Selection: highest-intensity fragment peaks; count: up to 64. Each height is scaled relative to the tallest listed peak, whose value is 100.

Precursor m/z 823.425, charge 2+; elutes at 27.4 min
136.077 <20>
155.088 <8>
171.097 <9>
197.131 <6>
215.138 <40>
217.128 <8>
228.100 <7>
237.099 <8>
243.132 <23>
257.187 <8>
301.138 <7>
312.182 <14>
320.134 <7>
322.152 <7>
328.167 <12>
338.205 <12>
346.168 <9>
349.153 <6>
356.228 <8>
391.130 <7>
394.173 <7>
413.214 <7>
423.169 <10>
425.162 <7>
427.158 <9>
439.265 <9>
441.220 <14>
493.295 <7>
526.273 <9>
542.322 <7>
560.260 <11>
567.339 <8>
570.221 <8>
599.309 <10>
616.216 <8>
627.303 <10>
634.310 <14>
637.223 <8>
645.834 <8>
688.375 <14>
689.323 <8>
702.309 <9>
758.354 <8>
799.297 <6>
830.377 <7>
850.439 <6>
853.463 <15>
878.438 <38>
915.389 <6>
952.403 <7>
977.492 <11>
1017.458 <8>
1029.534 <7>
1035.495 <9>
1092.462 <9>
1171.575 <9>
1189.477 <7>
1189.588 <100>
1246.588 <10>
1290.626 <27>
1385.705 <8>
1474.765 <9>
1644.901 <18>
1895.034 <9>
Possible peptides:
1. EIITPDVPFTVDKDG, probability 90%
Molecular formula: C74H116N16O26 | Intensity explained: 44% | Cleavages seen: 6 of 14 | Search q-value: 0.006 | Observed mass: 1644.835 Da
Assigned peaks:
1189.588 → y11
215.138 → a2
878.438 → y8
1290.626 → y12
243.132 → b2
688.375 → int. PFTVDK
634.310 → y6
338.205 → b3-H2O
977.492 → y9
1171.575 → y11-H2O
439.265 → b4-H2O
356.228 → b3
645.834 → y12^2
1385.705 → y13-H2O
413.214 → int. TPDV
197.131 → int. VP

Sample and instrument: Species of origin: Homo sapiens. Recorded for this sample: run type: fraction series; strain: IHW09023; material: HLA-homozygous B lymphoblastoid cells; medium: RPMI with 15% fetal bovine serum and sodium pyruvate; extract: HLA-DQ-bound peptides (SPVL3 antibody affinity eluate); fraction: RP-HPLC fraction 22. Enzyme field: none; sample not digested. Analysis was carried out on TripleTOF 5600.